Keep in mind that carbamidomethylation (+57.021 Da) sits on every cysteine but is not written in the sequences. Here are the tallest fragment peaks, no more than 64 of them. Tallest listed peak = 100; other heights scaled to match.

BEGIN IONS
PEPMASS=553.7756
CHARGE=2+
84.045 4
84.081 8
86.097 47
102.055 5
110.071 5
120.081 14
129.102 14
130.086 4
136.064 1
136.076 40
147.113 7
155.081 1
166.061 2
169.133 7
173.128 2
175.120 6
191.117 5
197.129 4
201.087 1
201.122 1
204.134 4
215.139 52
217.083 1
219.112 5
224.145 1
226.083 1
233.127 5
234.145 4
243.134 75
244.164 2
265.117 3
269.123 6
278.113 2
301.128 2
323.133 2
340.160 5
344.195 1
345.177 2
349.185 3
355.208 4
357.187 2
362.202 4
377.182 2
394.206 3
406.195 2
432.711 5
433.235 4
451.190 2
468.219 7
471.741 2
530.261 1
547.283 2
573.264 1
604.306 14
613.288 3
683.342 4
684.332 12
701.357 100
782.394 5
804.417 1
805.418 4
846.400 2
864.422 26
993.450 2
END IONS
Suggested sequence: IEYPGNAQSK (confidence 0.99)
Intensity explained: 80%
Cleavages seen: 9 of 9
Measured neutral mass: 1105.537 Da
Stretches of unproven order: none
Matched peaks: 84.045 is E-H2O immonium, 84.081 is K-NH3 immonium, 86.097 is L/I immonium, 102.055 is E immonium, 129.102 is y1-H2O, 130.086 is y1-NH3, 136.076 is Y immonium, 147.113 is y1, 155.081 is internal-PG, 215.139 is a2, 234.145 is y2, 243.134 is b2, 269.123 is internal-PGN, 340.160 is internal-PGNA, 344.195 is y3-H2O, 345.177 is y3-NH3, 362.202 is y3, 406.195 is b3, 432.711 is y8 2+, 433.235 is y4, 468.219 is internal-PGNAQ, 530.261 is y5-NH3, 547.283 is y5, 604.306 is y6, 683.342 is y7-H2O, 684.332 is y7-NH3, 701.357 is y7, 846.400 is y8-H2O, 864.422 is y8, 993.450 is y9

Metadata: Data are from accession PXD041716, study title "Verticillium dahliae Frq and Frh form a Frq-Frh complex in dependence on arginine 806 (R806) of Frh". Sample: Verticillium dahliae JR2. Recorded for this sample: strain: JR2; material: mycelium; medium: simulated xylem medium; time: 2 days; extract: GFP pull-down eluate. The sample was digested using trypsin. The instrument was Q Exactive HF. Where isotope peaks gave a fragment's charge, it was converted to its singly charged m/z.